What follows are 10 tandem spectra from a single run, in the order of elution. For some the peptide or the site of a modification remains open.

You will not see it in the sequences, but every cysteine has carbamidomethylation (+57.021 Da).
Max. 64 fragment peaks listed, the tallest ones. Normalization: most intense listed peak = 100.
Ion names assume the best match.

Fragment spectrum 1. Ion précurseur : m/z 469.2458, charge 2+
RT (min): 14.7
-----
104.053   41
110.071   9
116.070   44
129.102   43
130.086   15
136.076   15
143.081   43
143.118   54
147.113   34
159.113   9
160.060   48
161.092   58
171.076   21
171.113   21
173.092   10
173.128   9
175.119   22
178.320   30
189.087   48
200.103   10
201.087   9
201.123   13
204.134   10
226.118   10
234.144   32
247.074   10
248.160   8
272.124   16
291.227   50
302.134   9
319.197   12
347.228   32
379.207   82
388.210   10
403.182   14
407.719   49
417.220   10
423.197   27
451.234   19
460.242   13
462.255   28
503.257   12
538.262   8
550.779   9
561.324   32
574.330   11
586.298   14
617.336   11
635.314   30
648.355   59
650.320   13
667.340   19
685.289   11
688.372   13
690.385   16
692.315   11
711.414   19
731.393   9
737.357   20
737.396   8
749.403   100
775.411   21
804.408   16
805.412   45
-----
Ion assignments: y1+ = 147.113; y2+ = 234.144; y3+ = 347.228; y4+ = 462.255; y5+ = 561.324; y6+ = 648.355; y7+ = 749.403; b2+ = 189.087; y1-H2O+ = 129.102; y1-NH3+ = 130.086; y7-H2O+ = 731.393; y8-NH3++ = 417.220; b2-H2O+ = 171.076; b3-H2O+ = 272.124; a2+ = 161.092; prec-H2O++ = 460.242; SVD internal = 302.134; TSVD internal = 403.182
Suggested sequence: STTSVDLSK
Conf.: 0.99
PTMs: none
Chemical formula: C38H68N10O17
Monoisotopic mass: 936.4764 Da
Cleavages seen: 7 of 8
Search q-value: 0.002
Residues whose order the peaks leave open: S1-T2

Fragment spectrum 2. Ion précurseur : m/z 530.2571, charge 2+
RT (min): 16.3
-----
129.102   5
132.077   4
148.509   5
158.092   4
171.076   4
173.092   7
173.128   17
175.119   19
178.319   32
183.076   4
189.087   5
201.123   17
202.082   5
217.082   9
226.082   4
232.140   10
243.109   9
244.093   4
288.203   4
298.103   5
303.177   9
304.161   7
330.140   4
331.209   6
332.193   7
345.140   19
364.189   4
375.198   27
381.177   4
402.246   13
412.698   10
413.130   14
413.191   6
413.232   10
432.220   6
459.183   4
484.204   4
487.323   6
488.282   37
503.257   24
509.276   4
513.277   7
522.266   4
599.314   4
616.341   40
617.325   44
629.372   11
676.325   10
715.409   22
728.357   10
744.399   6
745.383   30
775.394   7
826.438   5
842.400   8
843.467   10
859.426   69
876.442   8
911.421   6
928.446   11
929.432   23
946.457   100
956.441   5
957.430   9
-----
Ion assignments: y1+ = 175.119; y2+ = 232.140; y3+ = 331.209; y4+ = 402.246; y6+ = 629.372; y7+ = 744.399; y8+ = 859.426; y1-NH3+ = 158.092; y5-NH3+ = 513.277; y7-NH3++ = 364.189; y8-NH3+ = 842.400; b2-H2O+ = 183.076; b3-H2O+ = 298.103; b4-H2O+ = 413.130; a2+ = 173.092
Suggested sequence: EADDVQAVGR
Conf.: 0.99
PTMs: none
Chemical formula: C42H70N14O18
Monoisotopic mass: 1058.4993 Da
Cleavages seen: 7 of 9
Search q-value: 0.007
Residues whose order the peaks leave open: E1-A2, V5-Q6

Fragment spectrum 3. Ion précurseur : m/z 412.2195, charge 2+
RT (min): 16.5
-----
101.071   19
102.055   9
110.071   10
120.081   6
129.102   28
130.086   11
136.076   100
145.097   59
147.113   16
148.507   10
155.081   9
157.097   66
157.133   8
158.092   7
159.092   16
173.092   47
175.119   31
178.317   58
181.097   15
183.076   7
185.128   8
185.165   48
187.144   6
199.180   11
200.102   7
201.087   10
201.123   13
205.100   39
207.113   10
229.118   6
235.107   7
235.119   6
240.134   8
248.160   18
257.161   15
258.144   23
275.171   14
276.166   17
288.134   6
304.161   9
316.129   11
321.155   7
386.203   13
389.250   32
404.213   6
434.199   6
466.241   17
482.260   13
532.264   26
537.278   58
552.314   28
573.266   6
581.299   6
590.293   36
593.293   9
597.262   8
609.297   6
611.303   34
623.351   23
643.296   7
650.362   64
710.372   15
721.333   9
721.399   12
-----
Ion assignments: y1+ = 175.119; y2+ = 276.166; y3+ = 389.250; y4+ = 552.314; y5+ = 623.351; b2+ = 201.087; y1-NH3+ = 158.092; b2-H2O+ = 183.076; a1+ = 102.055; a2+ = 173.092; imm Y = 136.076
Suggested sequence: EAAYLTR
Conf.: 0.70
Not ruled out: EAAYITR 0.10
Probable second peptide in the scan: TALAQYR/2 at m/z 411.73, with y3+ = 466.241; y4+ = 537.278; y5+ = 650.362; y6+ = 721.399

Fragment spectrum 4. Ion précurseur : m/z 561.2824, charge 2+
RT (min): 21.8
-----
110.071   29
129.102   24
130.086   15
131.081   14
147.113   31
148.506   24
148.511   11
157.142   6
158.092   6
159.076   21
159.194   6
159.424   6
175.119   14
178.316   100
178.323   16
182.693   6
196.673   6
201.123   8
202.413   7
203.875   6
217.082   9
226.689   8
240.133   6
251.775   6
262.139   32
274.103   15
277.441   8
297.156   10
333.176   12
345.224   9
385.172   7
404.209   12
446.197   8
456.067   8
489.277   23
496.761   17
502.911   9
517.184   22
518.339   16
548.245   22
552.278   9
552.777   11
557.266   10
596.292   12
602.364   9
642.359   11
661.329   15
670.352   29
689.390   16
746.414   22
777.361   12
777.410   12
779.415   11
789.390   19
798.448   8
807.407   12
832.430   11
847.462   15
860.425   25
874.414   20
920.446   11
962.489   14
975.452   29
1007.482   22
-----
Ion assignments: y1+ = 147.113; y2+ = 262.139; y3+ = 333.176; y8++ = 496.761; b4+ = 548.245; b5+ = 661.329; b6+ = 789.390; b7+ = 860.425; b8+ = 975.452; y1-H2O+ = 129.102; y1-NH3+ = 130.086; a7+ = 832.430; prec-H2O++ = 552.278; prec-H2O++ iso1 = 552.777
Suggested sequence: ERFDIQADK
Conf.: 0.85
PTMs: none
Chemical formula: C48H76N14O17
Monoisotopic mass: 1120.5513 Da
Cleavages seen: 6 of 8
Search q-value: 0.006
Residues whose order the peaks leave open: R2-D4

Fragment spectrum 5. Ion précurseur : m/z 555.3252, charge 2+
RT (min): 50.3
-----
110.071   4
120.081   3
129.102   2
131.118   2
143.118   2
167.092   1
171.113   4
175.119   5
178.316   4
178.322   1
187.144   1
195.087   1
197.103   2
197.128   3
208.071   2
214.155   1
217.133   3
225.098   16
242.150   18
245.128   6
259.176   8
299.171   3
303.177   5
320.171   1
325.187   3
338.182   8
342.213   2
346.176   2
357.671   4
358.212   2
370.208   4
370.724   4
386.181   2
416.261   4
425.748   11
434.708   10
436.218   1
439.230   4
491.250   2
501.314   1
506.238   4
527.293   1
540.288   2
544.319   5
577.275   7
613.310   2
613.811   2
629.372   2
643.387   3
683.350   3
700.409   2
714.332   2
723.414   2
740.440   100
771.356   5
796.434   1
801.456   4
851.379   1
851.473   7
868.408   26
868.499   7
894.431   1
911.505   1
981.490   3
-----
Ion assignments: y1+ = 175.119; y3+ = 303.177; y4+ = 416.261; y5+ = 544.319; y6+ = 643.387; y7+ = 740.440; y7++ = 370.724; y8+ = 868.499; b3+ = 242.150; b4+ = 370.208; y5-NH3+ = 527.293; y7-NH3+ = 723.414; y8-NH3+ = 851.473; a3+ = 214.155; a4+ = 342.213; GL-CO internal = 143.118; GL internal = 171.113; PV internal = 197.128; GLQ internal = 299.171; QPV internal = 325.187
Suggested sequence: AGLQPVQLGAR
Conf.: 0.99
PTMs: none
Chemical formula: C48H84N16O14
Monoisotopic mass: 1108.6353 Da
Cleavages seen: 7 of 10
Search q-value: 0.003
Residues whose order the peaks leave open: A1-L3, G9-A10

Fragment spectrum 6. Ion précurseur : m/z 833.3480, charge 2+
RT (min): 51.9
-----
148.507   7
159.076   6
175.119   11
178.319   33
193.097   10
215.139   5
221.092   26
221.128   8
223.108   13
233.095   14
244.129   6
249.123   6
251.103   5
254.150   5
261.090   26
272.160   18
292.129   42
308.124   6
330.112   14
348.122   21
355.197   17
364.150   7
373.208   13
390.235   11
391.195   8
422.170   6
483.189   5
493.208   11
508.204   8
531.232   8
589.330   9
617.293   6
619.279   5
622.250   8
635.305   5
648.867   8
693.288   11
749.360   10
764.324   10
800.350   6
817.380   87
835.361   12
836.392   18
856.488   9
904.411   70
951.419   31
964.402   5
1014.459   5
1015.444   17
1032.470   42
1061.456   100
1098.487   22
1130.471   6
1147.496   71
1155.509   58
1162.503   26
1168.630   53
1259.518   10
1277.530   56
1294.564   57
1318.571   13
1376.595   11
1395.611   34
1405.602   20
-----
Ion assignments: y4+ = 390.235; y6+ = 589.330; y7+ = 749.360; y8+ = 836.392; y9+ = 951.419; y10+ = 1098.487; y11+ = 1155.509; y12+ = 1318.571; y13+ = 1405.602; b2+ = 261.090; b3+ = 348.122; y3-NH3+ = 272.160; y4-NH3+ = 373.208; b3-H2O+ = 330.112; a2+ = 233.095; TAA internal = 244.129; SYG internal = 308.124; YGFD internal = 483.189
Suggested sequence: MESYGFDSCAQTAAK
Conf.: 0.99
PTMs: only the fixed ones
Chemical formula: C69H104N18O26S2
Monoisotopic mass: 1664.6811 Da
Cleavages seen: 9 of 14
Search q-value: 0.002
Residues whose order the peaks leave open: M1-E2, A10-Q11, T12-K15
Probable second peptide in the scan: TGLTFDQSPTNNTDR/2 at m/z 833.89, with b2+ = 159.076; y1+ = 175.119; y3+ = 391.195; y5+ = 619.279; b6+ = 635.305; y7+ = 817.380; y8+ = 904.411; y9+ = 1032.470; y10+ = 1147.496; y11+ = 1294.564; y12+ = 1395.611

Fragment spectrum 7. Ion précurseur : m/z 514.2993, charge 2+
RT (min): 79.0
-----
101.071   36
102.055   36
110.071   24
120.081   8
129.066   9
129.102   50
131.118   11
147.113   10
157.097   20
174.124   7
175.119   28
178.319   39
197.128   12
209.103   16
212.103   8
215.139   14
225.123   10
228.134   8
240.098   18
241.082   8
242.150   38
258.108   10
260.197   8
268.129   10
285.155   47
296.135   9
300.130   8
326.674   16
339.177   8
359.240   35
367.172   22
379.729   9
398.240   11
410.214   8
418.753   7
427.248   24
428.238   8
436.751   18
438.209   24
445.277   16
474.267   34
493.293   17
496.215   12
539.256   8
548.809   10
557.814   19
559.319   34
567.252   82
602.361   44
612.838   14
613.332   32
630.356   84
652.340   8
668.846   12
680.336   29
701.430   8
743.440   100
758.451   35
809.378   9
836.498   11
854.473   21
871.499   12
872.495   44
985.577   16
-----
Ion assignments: y1+ = 175.119; y5+ = 630.356; y6+ = 743.440; b2+ = 228.134; b3+ = 285.155; b4+ = 398.240; y5-NH3+ = 613.332; b3-NH3+ = 268.129; a1+ = 101.071
Suggested sequence: QVGLLDNLR
Conf.: 0.40
Probable second peptide in the scan: ASAHAEIEQELNGVKDALR/4 at m/z 513.52, with y3+ = 359.240; b4+ = 367.172; b5+ = 438.209; y4+ = 474.267; b6+ = 567.252; y5+ = 602.361; b7+ = 680.336; y6+ = 701.430; y7+ = 758.451; b8+ = 809.378; y8+ = 872.495; y9+ = 985.577

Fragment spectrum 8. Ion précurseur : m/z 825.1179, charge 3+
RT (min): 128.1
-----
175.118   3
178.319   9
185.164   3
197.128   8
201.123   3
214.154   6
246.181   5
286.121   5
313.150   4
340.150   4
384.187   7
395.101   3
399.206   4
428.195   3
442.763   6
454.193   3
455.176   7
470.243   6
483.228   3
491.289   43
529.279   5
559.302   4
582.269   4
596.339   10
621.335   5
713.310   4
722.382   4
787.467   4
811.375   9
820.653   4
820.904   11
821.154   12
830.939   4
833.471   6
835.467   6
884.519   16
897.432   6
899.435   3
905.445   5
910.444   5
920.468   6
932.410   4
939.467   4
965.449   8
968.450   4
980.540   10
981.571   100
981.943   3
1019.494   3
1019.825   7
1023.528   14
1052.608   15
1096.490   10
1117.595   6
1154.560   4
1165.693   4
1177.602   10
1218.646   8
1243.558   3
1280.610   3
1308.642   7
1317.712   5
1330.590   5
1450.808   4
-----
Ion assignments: y7+ = 787.467; y8+ = 884.519; y8++ = 442.763; y9+ = 981.571; y9++ = 491.289; y10+ = 1052.608; y11+ = 1165.693; y14+ = 1450.808; b6+ = 596.339; b9+ = 910.444; b10+ = 1023.528; b12+ = 1177.602; b13+ = 1308.642; PGM internal = 286.121; QSP internal = 313.150; LPGM internal = 399.206; PGCL internal = 428.195; PGMLA internal = 470.243; PGCLPG internal = 582.269; PPAQNI internal = 621.335
Suggested sequence: LLPGQSPGCLPGMLAPPAQNITLK
Conf.: 0.45
Not ruled out: VLPSQAPGCLPGMLAPPAQNITLK 0.45
Probable second peptide in the scan: QLDDIQERFDSYQNEVVTHFNSTATLVK/4 at m/z 825.16, with y2+ = 246.181; y8+ = 833.471; y9+ = 980.540; y10+ = 1117.595; y11+ = 1218.646; y12+ = 1317.712

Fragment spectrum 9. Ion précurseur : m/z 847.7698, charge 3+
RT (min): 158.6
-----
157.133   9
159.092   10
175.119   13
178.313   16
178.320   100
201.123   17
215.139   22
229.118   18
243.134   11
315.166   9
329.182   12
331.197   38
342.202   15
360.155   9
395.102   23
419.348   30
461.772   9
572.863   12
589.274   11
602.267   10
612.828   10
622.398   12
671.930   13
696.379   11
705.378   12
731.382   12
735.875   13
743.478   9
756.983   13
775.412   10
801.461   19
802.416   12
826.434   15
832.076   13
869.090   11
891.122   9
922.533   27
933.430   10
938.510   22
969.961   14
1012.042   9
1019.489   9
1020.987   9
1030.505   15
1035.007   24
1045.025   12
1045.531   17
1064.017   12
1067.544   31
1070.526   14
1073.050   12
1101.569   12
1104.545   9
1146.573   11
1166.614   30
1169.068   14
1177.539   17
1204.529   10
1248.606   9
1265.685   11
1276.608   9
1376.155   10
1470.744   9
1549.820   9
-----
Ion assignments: -
Suggested sequence: unidentified

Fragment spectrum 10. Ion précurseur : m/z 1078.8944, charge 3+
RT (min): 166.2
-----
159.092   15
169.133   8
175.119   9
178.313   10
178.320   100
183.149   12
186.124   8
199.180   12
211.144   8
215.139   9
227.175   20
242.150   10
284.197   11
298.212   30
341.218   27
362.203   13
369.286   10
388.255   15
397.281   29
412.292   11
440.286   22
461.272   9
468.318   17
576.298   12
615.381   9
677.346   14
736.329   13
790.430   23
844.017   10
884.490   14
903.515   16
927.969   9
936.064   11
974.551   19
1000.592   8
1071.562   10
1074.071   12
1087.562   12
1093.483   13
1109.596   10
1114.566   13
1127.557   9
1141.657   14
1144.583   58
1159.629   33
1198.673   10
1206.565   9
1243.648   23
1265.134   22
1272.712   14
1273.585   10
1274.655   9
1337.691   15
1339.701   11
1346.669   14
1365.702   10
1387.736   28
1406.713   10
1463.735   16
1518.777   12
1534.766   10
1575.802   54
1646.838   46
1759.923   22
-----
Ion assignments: y3+ = 388.255; y5+ = 615.381; y9+ = 1087.562; y10+ = 1144.583; y11+ = 1243.648; y12+ = 1406.713; y13+ = 1463.735; y14+ = 1534.766; b2+ = 227.175; b3+ = 341.218; b4+ = 440.286; y10-NH3+ = 1127.557; a2+ = 199.180; a4+ = 412.292
Suggested sequence: LLNVPFTIADATTLTEAGYVGEDVENIIQK
Conf.: 0.90
PTMs: none
Chemical formula: C145H232N34O49
Monoisotopic mass: 3233.6707 Da
Cleavages seen: 11 of 29
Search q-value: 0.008
Residues whose order the peaks leave open: P5-E16, E22-E25, N26-I27, I28-K30

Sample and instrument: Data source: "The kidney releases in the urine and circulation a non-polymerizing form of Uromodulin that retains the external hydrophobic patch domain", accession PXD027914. The digesting enzyme was trypsin. Fragmentation used: HCD.